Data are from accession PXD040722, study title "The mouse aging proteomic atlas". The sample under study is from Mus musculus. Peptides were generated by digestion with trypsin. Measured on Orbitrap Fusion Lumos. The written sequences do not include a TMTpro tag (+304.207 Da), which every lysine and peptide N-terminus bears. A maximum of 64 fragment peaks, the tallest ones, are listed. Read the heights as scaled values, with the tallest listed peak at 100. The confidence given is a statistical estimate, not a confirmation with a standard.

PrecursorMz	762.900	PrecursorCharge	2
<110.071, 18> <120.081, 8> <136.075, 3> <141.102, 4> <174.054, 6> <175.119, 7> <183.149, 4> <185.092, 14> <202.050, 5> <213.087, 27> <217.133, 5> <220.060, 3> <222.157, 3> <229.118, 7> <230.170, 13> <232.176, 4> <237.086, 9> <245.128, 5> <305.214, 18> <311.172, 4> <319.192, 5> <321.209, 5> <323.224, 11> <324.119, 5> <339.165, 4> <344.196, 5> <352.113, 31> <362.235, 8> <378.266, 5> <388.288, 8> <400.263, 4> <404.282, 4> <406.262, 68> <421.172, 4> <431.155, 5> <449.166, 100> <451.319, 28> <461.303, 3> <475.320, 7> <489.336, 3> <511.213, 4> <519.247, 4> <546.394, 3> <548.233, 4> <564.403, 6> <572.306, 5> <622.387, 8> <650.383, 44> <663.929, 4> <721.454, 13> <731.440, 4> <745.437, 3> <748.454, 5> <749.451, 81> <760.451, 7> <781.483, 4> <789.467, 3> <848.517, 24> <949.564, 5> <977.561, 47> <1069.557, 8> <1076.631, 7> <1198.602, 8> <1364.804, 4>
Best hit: TPFVVEVPDW[+31.9898], probability 0.90
Modified residues: dioxidation on W10
Elemental formula: C66[13C]7H106N12[15N]2O21
Matched intensity: 71%
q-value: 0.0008
Protein match: Peptidyl-prolyl cis-trans isomerase C (Ppic, P30412)
Observed mass: 1523.785 Da
Residues whose order the peaks leave open: P2-F3
Peak labels: 449.166 y3; 749.451 b4; 406.262 b1; 977.561 b6; 650.383 b3; 352.113 y2; 213.087 int(PD); 848.517 b5; 305.214 intact tag; 185.092 int(PD-28); 721.454 a4; 237.086 y1; 120.081 imm F; 622.387 a3; 229.118 int(VE); 1076.631 b7; 475.320 a2; 245.128 int(PF); 378.266 a1; 949.564 a6; 431.155 y3-18; 572.306 int(PFVVE); 344.196 int(PFV); 217.133 int(PF-28); 731.440 b4-18; 548.233 y4